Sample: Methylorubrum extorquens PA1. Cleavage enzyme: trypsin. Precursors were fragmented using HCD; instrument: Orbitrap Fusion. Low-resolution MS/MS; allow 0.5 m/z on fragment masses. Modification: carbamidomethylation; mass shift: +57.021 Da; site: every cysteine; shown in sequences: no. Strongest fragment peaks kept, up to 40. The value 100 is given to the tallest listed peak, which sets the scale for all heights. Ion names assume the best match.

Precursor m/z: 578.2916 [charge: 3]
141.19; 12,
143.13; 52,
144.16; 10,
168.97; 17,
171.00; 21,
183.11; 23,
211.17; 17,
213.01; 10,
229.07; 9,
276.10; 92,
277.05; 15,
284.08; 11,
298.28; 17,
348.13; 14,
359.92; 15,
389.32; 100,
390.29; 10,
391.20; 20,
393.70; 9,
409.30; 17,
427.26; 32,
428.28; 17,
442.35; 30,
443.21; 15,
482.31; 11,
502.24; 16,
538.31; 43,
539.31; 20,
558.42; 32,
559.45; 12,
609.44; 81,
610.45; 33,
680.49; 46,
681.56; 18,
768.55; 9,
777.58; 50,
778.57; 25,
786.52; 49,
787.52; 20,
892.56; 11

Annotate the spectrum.
143.13 is a2; 171.00 is b2; 276.10 is y2; 389.32 is y7^2; 391.20 is y3; 538.31 is y4; 539.31 is y4 isotope; 609.44 is y5; 610.45 is y5 isotope; 680.49 is y6; 681.56 is y6 isotope; 777.58 is y7; 778.57 is y7 isotope; 892.56 is y8

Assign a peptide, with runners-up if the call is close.
  AVPLSEMIDPAAFDTR - 0.99

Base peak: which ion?
The ion at m/z 389.32 is y7^2, corresponding to the last 7 residues (PAAFDTR), charge 2+.